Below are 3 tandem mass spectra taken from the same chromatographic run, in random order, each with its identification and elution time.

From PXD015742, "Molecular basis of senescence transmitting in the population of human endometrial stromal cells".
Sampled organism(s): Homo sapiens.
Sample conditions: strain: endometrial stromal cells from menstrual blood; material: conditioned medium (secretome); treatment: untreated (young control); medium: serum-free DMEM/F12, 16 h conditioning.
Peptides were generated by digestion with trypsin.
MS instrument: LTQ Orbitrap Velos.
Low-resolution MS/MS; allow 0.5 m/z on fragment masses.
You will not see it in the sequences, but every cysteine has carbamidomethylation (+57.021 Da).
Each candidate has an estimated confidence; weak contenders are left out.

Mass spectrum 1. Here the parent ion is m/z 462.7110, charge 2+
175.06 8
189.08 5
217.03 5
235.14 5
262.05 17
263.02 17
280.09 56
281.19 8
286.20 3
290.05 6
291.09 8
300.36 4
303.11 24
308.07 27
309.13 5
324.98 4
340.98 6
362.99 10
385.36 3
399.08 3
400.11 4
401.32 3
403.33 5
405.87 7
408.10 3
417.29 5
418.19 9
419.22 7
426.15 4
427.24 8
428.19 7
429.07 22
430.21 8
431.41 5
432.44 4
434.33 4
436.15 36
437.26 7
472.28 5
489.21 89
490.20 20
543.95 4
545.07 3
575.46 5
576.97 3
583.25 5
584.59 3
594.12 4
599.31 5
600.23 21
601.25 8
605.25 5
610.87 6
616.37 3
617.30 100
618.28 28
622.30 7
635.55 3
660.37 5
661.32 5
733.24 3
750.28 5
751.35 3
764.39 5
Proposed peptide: CM(+15.99)AGVQSR [fairly confident, 90%]
Annotated peaks: y1+ = 175.06, y2+ = 262.05, a2+ = 280.09, b2-H2O+ = 290.05, b2+ = 308.07, a4+ = 408.10, b4-H2O+ = 418.19, b4+ = 436.15, b4+ M+1 = 437.26, y4+ = 489.21, y4+ M+1 = 490.20, y6-H2O+ = 599.31, y6-NH3+ = 600.23, y6-NH3+ M+1 = 601.25, y6+ = 617.30, y6+ M+1 = 618.28, b7-NH3+ = 733.24, b7+ = 750.28, b7+ M+1 = 751.35, y7+ = 764.39
Retention time: 32.2 min

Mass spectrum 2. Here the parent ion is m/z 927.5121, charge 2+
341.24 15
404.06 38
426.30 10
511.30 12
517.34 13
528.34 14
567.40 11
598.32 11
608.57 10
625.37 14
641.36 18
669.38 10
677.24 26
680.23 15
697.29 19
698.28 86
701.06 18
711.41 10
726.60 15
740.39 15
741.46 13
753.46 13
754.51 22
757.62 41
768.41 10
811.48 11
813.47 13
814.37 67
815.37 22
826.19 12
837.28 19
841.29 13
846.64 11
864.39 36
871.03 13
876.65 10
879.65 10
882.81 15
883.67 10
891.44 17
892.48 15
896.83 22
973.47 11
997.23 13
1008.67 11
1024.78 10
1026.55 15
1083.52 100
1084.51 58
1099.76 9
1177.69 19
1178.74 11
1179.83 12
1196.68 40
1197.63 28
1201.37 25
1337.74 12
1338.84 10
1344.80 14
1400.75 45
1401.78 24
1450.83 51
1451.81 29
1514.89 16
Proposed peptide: INLLGFLGLVHCLPCK [confident, 99%]
Annotated peaks: b3+ = 341.24, y3+ = 404.06, a4+ = 426.30, b5+ = 511.30, y4+ = 517.34, b6-NH3+ = 641.36, b12++ = 669.38, y5+ = 677.24, y12++ = 701.06, b7-H2O+ = 753.46, b7-NH3+ = 754.51, y13++ = 757.62, b8-NH3+ = 811.48, y6+ = 814.37, y6+ M+1 = 815.37, y15++ = 871.03, y8+ = 1026.55, y9+ = 1083.52, y9+ M+1 = 1084.51, b11+ = 1177.69, b11+ M+1 = 1178.74, y10+ = 1196.68, y10+ M+1 = 1197.63, b12+ = 1337.74, b12+ M+1 = 1338.84, y12+ = 1400.75, y12+ M+1 = 1401.78, b13+ = 1450.83, b13+ M+1 = 1451.81
Retention time: 60.2 min

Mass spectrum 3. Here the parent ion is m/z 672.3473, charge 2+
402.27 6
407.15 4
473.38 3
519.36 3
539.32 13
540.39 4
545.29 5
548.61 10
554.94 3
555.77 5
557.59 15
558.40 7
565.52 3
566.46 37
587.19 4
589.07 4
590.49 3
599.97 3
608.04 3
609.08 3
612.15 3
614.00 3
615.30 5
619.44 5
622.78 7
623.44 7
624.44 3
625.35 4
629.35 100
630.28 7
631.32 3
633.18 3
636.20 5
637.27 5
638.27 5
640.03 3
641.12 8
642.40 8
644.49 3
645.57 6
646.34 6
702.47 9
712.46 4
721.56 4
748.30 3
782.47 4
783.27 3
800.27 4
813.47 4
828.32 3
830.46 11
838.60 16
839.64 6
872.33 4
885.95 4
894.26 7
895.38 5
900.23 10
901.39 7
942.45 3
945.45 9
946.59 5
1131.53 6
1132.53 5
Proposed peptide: VLWDQYHNLR [confident, 99%]
Annotated peaks: y3+ = 402.27, y4+ = 539.32, y4+ M+1 = 540.39, y8++ = 566.46, b5-NH3+ = 625.35, b5+ = 642.40, y5+ = 702.47, y6+ = 830.46, b7+ = 942.45, y7+ = 945.45, y7+ M+1 = 946.59, y8+ = 1131.53, y8+ M+1 = 1132.53
Retention time: 36.9 min